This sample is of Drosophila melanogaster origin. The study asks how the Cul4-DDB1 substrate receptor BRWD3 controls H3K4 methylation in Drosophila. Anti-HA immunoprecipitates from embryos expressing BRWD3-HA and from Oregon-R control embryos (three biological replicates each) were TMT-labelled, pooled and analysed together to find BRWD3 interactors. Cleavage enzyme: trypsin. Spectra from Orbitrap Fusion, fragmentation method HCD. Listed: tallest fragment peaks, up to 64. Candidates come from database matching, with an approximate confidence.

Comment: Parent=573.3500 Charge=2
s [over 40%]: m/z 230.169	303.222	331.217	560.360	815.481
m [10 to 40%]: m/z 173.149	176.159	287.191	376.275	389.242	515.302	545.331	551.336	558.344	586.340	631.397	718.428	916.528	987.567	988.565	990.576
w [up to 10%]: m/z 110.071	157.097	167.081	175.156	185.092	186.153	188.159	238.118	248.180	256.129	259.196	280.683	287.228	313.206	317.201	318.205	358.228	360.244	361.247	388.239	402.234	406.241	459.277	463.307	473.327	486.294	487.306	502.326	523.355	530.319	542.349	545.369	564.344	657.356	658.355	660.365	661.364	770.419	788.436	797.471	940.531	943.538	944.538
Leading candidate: [TMT6plex]-TPSAPSK[TMT6plex] (near certain)
Modified residues: a TMT 6/10/11-plex tag on the N-terminus and a TMT 6/10/11-plex tag on K7; Precursor mass error: -0.3 ppm; Bond coverage: 6 of 6; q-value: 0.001; Protein match: Proteasomal ubiquitin receptor ADRM1 homolog (Rpn13, Q7K2G1); Protein positions: 205-211; Protein's organism: Drosophila melanogaster; Precursor neutral mass: 1144.685 Da; Residues whose order the peaks leave open: none
Explained peaks:
- 376.275: y1
- 463.307: y2
- 560.360: y3
- 631.397: y4
- 718.428: y5
- 815.481: y6
- 331.217: b1
- 515.302: b3
- 586.340: b4
- 770.419: b6
- 542.349: y3-18
- 797.471: y6-18
- 303.222: a1
- 487.306: a3
- 558.344: a4
- 564.344: prec-18^2
- 157.097: int PS-28
- 167.081: int PS-18
- 185.092: int PS
- 238.118: int PSA-18
- 256.129: int PSA
- 230.169: whole tag